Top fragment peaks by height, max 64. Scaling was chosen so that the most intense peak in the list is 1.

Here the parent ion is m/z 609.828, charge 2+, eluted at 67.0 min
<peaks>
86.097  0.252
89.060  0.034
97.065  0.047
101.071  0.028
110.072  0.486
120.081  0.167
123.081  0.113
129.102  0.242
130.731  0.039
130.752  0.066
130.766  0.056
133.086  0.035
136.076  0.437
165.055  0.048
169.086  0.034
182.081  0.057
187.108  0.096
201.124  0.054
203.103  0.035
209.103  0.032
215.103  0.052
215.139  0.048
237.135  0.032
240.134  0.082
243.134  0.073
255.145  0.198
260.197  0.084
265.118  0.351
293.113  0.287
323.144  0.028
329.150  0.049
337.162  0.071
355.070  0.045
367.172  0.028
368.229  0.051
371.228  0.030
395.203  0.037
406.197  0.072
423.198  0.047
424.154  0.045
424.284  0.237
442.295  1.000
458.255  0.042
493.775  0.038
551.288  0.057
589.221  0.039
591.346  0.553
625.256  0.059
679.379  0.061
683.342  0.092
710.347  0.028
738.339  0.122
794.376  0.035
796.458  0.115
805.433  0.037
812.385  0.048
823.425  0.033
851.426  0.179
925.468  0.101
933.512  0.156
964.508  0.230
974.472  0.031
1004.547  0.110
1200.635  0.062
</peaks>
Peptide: DVAHSDLILHV
Certainty: confident, 99%
Modified residues: none
Calculated mass: 1217.6404 Da
Explained intensity: 32%
Bonds covered: 8 of 10
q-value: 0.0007
Organism: Homo sapiens
Assignments: 86.097 imm(L/I); 110.072 imm(H); 187.108 a2; 215.103 b2; 237.135 y2-H2O; 255.145 y2; 368.229 y3; 395.203 a4; 423.198 b4; 458.255 y8-H2O^2; 493.775 y9-H2O^2; 551.288 b10^2; 625.256 b6; 710.347 a7; 738.339 b7; 796.458 y7; 823.425 a8; 851.426 b8; 933.512 y8; 964.508 b9; 1004.547 y9
Another precursor seems to contribute: YEIEYMEKI/2 at m/z 609.29, with 260.197 y2; 293.113 b2; 406.197 b3; 683.342 y5; 812.385 y6; 925.468 y7

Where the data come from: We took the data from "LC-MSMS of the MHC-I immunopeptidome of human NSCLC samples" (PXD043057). The analysed material came from Homo sapiens. Sample conditions: material: lung tumor tissue; clinical group: non-small cell lung carcinoma; extract: MHC class I immunoprecipitation (W6/32), eluted peptides. Take into account that no protease digestion was applied to these peptides. Spectra were acquired on orbitrap.